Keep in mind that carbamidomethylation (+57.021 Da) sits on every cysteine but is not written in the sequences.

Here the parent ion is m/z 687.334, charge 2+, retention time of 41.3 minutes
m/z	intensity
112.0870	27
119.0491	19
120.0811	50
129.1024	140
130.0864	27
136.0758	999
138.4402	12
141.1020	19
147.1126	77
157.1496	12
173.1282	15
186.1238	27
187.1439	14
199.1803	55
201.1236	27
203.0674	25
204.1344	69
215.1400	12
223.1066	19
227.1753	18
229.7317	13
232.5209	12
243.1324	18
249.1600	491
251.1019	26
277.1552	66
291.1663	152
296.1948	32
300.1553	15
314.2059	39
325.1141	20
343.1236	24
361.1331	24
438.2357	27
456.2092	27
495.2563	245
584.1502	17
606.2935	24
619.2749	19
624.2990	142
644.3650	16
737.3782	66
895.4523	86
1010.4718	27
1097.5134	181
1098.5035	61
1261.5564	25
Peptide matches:
* IYSDGTLEGFSGK | 99%
Molecular formula: C61H92N14O22
Calculated monoisotopic mass: 1372.6511 Da
Share of listed intensity explained: 86%
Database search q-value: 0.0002
Protein match: FecR protein domain-containing protein (TPE_2136, S5ZW88)
Order not fixed by the main ion series: I1-Y2, G5-T6
Explained peaks: 120.08 [imm F], 129.10 [y1-18], 130.09 [y1-17], 136.08 [imm Y], 147.11 [y1], 186.12 [y2-18], 187.14 [internal TL-28], 203.07 [internal SD], 204.13 [y2], 215.14 [internal TL], 223.11 [internal YS-28], 243.13 [internal LE], 249.16 [a2], 251.10 [internal YS], 277.16 [b2], 291.17 [y3], 300.16 [internal LEG], 361.13 [internal SDGT], 438.24 [y4], 495.26 [y5], 606.29 [y6-18], 619.27 [b6-18], 624.30 [y6], 737.38 [y7], 895.45 [y9], 1010.47 [y10], 1097.51 [y11]

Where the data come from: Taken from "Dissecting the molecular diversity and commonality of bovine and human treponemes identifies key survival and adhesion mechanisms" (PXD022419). The sample: organism: Treponema pedis; material: cell pellet. The peptides come from proteins digested with trypsin. Analysis was carried out on Q Exactive.